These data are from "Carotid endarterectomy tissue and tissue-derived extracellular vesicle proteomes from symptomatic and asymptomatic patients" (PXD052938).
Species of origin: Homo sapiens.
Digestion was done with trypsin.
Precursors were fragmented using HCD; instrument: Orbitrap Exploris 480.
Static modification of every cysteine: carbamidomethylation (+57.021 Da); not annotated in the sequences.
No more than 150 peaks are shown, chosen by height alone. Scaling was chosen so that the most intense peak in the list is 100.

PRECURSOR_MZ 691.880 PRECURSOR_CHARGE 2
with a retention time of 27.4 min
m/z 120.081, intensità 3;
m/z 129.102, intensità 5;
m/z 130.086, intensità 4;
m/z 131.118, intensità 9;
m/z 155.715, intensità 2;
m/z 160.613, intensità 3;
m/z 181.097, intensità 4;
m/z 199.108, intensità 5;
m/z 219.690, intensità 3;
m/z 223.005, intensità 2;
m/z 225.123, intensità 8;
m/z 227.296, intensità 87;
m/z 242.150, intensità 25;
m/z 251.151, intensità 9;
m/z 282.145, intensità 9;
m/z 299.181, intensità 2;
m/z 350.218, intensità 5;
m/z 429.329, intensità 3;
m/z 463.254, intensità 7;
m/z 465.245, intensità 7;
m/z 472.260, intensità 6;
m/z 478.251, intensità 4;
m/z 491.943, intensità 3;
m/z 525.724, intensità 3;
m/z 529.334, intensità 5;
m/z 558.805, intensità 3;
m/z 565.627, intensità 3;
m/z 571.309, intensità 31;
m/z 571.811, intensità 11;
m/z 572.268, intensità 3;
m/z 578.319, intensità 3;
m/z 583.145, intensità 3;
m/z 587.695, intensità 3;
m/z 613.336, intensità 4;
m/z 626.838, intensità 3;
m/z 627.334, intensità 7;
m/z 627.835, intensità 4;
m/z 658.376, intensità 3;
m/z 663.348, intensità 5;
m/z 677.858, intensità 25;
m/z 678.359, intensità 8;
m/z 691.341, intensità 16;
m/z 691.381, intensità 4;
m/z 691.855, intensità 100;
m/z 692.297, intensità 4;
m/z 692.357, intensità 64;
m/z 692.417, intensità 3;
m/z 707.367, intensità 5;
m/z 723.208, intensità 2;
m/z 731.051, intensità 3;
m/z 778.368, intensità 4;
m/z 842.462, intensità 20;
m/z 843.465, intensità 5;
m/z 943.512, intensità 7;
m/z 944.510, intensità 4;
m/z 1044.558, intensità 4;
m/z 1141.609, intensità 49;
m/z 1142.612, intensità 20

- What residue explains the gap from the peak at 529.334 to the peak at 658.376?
  Peak-to-peak difference 129.042; matches glutamate (E), residue mass 129.043.

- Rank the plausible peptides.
  IQPTTPSEPTAIK (very strong, 99%)

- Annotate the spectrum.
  {"129.102": "y1-H2O", "130.086": "y1-NH3", "181.097": "PT-H2O internal", "199.108": "PT internal", "225.123": "b2-NH3", "242.150": "b2", "463.254": "y9-H2O(2+)", "472.260": "y9(2+)", "529.334": "y5", "571.309": "y11(2+)", "571.811": "y11(2+) isotope", "658.376": "y6", "707.367": "b7-H2O", "842.462": "y8", "843.465": "y8 isotope", "943.512": "y9", "944.510": "y9 isotope", "1044.558": "y10", "1141.609": "y11", "1142.612": "y11 isotope"}